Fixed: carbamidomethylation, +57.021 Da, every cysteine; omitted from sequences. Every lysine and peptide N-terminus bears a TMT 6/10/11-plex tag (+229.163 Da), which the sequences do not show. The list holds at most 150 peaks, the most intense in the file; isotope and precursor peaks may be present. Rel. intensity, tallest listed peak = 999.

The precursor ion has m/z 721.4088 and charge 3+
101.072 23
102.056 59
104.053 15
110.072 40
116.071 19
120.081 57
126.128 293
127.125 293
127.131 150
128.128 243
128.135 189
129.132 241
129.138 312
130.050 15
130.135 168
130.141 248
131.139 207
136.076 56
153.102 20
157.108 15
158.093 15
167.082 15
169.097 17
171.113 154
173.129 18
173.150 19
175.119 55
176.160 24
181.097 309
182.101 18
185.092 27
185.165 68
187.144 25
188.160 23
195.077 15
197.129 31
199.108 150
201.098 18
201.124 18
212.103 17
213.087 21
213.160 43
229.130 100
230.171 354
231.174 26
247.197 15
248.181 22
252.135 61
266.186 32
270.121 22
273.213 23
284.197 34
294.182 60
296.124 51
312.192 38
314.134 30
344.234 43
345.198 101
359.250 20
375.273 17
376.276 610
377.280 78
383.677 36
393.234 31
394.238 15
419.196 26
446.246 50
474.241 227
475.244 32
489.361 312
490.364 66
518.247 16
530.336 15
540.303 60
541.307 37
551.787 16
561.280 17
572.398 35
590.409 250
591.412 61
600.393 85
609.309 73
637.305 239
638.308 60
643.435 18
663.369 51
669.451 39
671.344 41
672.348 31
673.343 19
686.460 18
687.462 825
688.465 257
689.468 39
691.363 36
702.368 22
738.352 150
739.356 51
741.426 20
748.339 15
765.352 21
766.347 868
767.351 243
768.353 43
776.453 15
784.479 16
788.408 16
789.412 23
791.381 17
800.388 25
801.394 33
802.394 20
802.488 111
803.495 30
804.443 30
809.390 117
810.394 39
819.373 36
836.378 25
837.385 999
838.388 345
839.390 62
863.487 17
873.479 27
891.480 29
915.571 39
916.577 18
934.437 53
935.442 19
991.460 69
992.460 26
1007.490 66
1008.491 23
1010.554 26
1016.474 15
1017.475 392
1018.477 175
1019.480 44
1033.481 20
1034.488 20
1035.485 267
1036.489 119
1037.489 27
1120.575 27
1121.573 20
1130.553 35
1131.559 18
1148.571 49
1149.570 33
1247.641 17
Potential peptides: {"DEYEAPTIVLDPTIK": "99%"}
Calculated mass: 2161.1924 Da | Protein: Titin (Ttn, A2ASS6) | Protein positions: 22160-22174 | Taxon: Mus musculus | Precursor neutral mass: 2161.205 Da
Explained peaks:
837.39: b5
766.35: b4
687.46: y4
376.28: y1
1017.48: b7-H2O
230.17: whole tag
838.39: b5 M+1
129.14: reporter ion
489.36: y2
181.10: internal-PT-H2O
127.13: reporter ion
126.13: reporter ion
1035.49: b7
688.47: y4 M+1
590.41: y3
130.14: reporter ion
128.13: reporter ion
767.35: b4 M+1
129.13: reporter ion
637.31: b3
474.24: b2
131.14: reporter ion
128.14: reporter ion
1018.48: b7-H2O M+1
130.14: reporter ion
171.11: internal-PT-CO
199.11: internal-PT
127.13: reporter ion
738.35: a4
1036.49: b7 M+1
809.39: a5
802.49: y5
345.20: b1
377.28: y1 M+1
609.31: a3
185.17: internal-IV-CO
1007.49: a7
490.36: y2 M+1
839.39: b5 M+2
591.41: y3 M+1
294.18: internal-PTI-H2O
638.31: b3 M+1
102.06: imm E
136.08: imm Y
934.44: b6
296.12: internal-DPT-H2O
739.36: a4 M+1
446.25: a2
1148.57: b8
1019.48: b7-H2O M+2
213.16: internal-IV
768.35: b4 M+2
344.23: y4^2
915.57: y6
669.45: y4-H2O
689.47: y4 M+2
810.39: a5 M+1
312.19: internal-PTI
819.37: b5-H2O
572.40: y3-H2O
1130.55: b8-H2O
1149.57: b8 M+1
475.24: b2 M+1
393.23: y5-NH3^2
803.50: y5 M+1
314.13: internal-DPT
1120.58: a8
185.09: internal-DP-CO
1037.49: b7 M+2
231.17: whole tag M+1
1008.49: a7 M+1
213.09: internal-DP
359.25: y1-NH3
1121.57: a8 M+1
935.44: b6 M+1
1131.56: b8-H2O M+1
916.58: y6 M+1
182.10: internal-PT-H2O M+1
169.10: internal-AP
1247.64: b9
784.48: y5-H2O
748.34: b4-H2O

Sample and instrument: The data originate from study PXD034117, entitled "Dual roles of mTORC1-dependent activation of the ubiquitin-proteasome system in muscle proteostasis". In terms of species, the sample is from Mus musculus. Experimental condition: material: skeletal muscle. Enzyme: trypsin. Mass spectrometer: Q Exactive HF.